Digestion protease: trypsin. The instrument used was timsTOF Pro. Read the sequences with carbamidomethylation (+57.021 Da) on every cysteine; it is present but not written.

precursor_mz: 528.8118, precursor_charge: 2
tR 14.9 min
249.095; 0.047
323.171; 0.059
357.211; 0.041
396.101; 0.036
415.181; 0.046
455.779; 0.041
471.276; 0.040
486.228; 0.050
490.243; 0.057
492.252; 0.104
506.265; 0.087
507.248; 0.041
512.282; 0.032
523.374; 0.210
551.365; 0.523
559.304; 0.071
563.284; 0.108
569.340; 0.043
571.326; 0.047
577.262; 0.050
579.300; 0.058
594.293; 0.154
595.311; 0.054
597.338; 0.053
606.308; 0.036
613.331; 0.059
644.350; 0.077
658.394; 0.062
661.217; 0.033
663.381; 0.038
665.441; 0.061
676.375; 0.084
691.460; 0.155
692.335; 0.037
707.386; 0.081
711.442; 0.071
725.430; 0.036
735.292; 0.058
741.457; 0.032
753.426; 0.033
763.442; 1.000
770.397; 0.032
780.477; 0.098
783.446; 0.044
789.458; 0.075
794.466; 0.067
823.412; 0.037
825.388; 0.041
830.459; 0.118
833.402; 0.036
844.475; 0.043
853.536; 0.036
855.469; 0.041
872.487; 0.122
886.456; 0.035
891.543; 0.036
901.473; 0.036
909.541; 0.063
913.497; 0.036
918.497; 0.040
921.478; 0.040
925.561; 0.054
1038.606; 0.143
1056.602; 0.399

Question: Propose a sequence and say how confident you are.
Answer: ALRPLPDKF
Confidence: 90%

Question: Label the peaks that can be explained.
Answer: y4 (506.265), a5 (523.374), b5 (551.365), b7 (763.442), y7-NH3 (855.469), y7 (872.487), b8 (891.543)